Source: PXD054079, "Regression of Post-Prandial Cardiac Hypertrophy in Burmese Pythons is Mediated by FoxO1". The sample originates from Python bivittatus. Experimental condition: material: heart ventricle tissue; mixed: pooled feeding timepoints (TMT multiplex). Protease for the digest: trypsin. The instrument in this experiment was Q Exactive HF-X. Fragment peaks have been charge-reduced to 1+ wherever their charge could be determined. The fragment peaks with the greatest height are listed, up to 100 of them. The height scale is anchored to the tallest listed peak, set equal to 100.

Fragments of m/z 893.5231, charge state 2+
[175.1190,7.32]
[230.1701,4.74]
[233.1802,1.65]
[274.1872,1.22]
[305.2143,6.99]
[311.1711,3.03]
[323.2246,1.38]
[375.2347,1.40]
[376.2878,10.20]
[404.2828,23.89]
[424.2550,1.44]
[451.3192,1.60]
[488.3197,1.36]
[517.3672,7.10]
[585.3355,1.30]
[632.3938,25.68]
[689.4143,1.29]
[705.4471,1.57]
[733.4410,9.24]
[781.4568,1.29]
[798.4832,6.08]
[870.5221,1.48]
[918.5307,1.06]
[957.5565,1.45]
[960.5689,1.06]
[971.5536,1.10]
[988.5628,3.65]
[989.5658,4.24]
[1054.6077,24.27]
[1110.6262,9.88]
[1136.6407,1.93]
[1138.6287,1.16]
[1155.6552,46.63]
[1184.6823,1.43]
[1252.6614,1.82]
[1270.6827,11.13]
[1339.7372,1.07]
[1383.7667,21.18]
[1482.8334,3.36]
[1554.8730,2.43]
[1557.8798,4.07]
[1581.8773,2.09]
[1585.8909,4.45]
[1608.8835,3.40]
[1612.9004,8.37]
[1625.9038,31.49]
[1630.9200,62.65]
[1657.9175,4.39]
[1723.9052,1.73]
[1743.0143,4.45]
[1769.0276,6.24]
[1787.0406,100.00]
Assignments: y_1+ (175.1190), y_2+ (274.1872), tag ion (305.2143), internal PVN (311.1711), y_3+ (375.2347), a_1+ (376.2878), b_1+ (404.2828), internal PVNL (424.2550), y_4+ (488.3197), b_2+ (517.3672), y_5-NH3+ (585.3355), b_3+ (632.3938), a_4+ (705.4471), b_4+ (733.4410), y_7-NH3+ (781.4568), y_7+ (798.4832), a_7+ (960.5689), b_7+ (988.5628), b_7+ iso1 (989.5658), y_11-H2O+ (1136.6407), b_9+ (1184.6823), y_12-NH3+ (1252.6614)
Proposed peptide: (tmtpro)-VLDTPSAPVNLTVR (almost certain, 99%)
Formula: C73[13C]7H137N19[15N]2O24
Theoretical neutral mass: 1785.0321 Da
Precursor error: -0.2 ppm
Share of listed intensity explained: 25%
Organism: Python bivittatus
Order not shown by the fragments: P5-A7, P8-V9